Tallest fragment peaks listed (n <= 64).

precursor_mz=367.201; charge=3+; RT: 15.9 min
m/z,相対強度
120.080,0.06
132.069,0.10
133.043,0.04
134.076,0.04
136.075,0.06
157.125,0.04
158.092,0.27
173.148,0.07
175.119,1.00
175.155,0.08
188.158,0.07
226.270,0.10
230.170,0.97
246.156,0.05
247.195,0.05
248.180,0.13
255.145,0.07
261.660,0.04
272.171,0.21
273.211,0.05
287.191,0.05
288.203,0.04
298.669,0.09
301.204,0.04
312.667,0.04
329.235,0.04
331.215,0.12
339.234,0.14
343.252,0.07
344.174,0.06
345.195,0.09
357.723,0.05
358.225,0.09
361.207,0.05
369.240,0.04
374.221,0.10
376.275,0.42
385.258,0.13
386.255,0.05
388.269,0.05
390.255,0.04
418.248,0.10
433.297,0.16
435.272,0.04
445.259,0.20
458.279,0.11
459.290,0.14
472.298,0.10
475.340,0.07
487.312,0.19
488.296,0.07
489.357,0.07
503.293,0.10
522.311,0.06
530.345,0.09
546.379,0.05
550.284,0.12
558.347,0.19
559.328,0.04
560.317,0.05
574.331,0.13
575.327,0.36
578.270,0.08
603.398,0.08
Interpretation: (tmt)-TSC(cam)HLPR (prob. 99%)
PTMs: a TMT 6/10/11-plex tag on the N-terminus and carbamidomethylation on C3 | Molecular formula: C43[13C]4H79N14[15N]O13S | Protein: Abasic site processing protein HMCES (HMCES, Q96FZ2) | Residues: 5-11 | Species: Homo sapiens | Observed mass: 1098.581 Da
Ion assignments:
mz,ion
133.043,imm. C(cam)
158.092,y1-NH3
175.119,y1
230.170,intact tag
255.145,y2-NH3
261.660,y4^2
272.171,y2
331.215,b1
385.258,y3
390.255,a2
418.248,b2
522.311,y4
550.284,a3
578.270,b3

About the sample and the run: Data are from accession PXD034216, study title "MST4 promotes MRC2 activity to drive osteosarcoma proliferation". The biological source of the sample is Homo sapiens. The proteins had been digested by trypsin. MS2 spectra: HCD, acquired on Orbitrap Fusion.